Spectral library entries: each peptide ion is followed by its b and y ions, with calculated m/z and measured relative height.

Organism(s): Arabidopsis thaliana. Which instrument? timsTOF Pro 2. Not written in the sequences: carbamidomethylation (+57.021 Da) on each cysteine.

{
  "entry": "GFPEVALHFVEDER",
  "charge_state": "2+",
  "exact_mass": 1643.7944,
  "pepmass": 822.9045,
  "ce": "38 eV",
  "productMz": [304.162, 431.193, 601.298, 714.382, 794.368, 931.427, 1440.712],
  "relInt": [982, 396, 577, 1000, 541, 99, 685],
  "assignment": ["y2+", "b4+", "b6+", "b7+", "y6+", "y7+", "y12+"]
}

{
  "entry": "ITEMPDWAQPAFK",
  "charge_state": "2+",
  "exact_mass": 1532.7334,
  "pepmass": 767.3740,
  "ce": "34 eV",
  "productMz": [294.181, 344.182, 462.271, 475.222, 590.330, 1059.526, 1240.567],
  "relInt": [210, 1000, 280, 323, 411, 318, 318],
  "assignment": ["y2+", "b3+", "y4+", "b4+", "y5+", "y9+", "b11+"]
}

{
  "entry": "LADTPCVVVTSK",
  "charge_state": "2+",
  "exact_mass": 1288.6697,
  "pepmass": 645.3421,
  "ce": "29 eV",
  "productMz": [434.261, 632.398, 792.428, 889.481, 990.529, 1105.556, 1176.593],
  "relInt": [1000, 986, 547, 669, 243, 304, 399],
  "assignment": ["y4+", "y6+", "y7+", "y8+", "y9+", "y10+", "y11+"]
}

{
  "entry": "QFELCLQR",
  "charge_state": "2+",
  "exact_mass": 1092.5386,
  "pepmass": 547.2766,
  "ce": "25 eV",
  "productMz": [405.177, 416.262, 576.292, 689.376, 818.419, 965.487],
  "relInt": [839, 1000, 574, 346, 839, 629],
  "assignment": ["b3+", "y3+", "y4+", "y5+", "y6+", "y7+"]
}

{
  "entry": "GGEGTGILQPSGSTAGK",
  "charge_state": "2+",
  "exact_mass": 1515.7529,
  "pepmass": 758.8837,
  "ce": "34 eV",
  "productMz": [244.093, 301.114, 402.162, 572.267, 685.352, 704.357, 813.410, 832.416, 945.500, 1058.584],
  "relInt": [438, 185, 485, 511, 502, 1000, 386, 442, 434, 236],
  "assignment": ["b3+", "b4+", "b5+", "b7+", "b8+", "y8+", "b9+", "y9+", "y10+", "y11+"]
}

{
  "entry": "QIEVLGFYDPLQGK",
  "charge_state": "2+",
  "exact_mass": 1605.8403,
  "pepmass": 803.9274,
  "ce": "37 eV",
  "productMz": [371.193, 470.261, 542.330, 583.345, 640.366, 657.357, 820.420, 950.498, 967.488, 1024.510, 1137.594, 1236.662, 1365.705],
  "relInt": [803, 1000, 991, 915, 470, 675, 547, 513, 769, 692, 667, 897, 581],
  "assignment": ["b3+", "b4+", "y5+", "b5+", "b6+", "y6+", "y7+", "b8+", "y8+", "y9+", "y10+", "y11+", "y12+"]
}

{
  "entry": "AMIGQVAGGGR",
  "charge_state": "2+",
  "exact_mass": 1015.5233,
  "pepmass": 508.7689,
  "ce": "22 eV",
  "productMz": [316.169, 346.183, 373.190, 417.220, 501.249, 516.289, 600.317, 644.347, 671.354, 701.369, 728.376, 814.453],
  "relInt": [124, 553, 232, 350, 121, 349, 112, 281, 55, 1000, 210, 449],
  "assignment": ["b3+", "y4+", "b4+", "y5+", "b5+", "y6+", "b6+", "y7+", "b7+", "y8+", "b8+", "y9+"]
}

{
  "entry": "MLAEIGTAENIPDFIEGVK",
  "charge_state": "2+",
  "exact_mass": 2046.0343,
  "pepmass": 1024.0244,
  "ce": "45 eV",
  "productMz": [432.245, 445.212, 558.296, 615.317, 692.398, 716.365, 787.402, 904.477, 916.444, 1017.562, 1143.571, 1260.647, 1331.684, 1489.753],
  "relInt": [536, 609, 1000, 522, 870, 406, 725, 406, 297, 442, 333, 659, 319, 493],
  "assignment": ["y4+", "b4+", "b5+", "b6+", "y6+", "b7+", "b8+", "y8+", "b9+", "y9+", "b11+", "y11+", "y12+", "y14+"]
}

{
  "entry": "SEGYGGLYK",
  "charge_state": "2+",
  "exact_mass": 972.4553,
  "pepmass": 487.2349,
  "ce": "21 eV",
  "productMz": [480.282, 537.303, 700.366, 757.388, 886.430],
  "relInt": [339, 302, 48, 1000, 317],
  "assignment": ["y4+", "y5+", "y6+", "y7+", "y8+"]
}

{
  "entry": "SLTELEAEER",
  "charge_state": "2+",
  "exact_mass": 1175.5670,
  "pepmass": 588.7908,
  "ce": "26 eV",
  "productMz": [302.171, 633.284, 744.377, 746.368, 875.411, 976.458],
  "relInt": [755, 557, 623, 1000, 670, 651],
  "assignment": ["b3+", "y5+", "b7+", "y6+", "y7+", "y8+"]
}

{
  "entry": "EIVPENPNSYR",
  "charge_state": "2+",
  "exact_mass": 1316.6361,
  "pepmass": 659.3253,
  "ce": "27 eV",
  "productMz": [243.134, 342.202, 425.214, 539.257, 636.310, 750.353, 879.396, 976.448, 1075.517, 1188.601],
  "relInt": [597, 1000, 497, 330, 607, 435, 607, 900, 581, 372],
  "assignment": ["b2+", "b3+", "y3+", "y4+", "y5+", "y6+", "y7+", "y8+", "y9+", "y10+"]
}

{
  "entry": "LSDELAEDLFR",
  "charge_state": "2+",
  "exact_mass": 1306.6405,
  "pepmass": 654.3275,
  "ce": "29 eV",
  "productMz": [435.271, 445.193, 550.298, 629.314, 679.341, 750.378, 863.462, 873.384, 992.505, 1107.532, 1194.564],
  "relInt": [938, 692, 762, 769, 738, 754, 1000, 461, 662, 685, 577],
  "assignment": ["y3+", "b4+", "y4+", "b6+", "y5+", "y6+", "y7+", "b8+", "y8+", "y9+", "y10+"]
}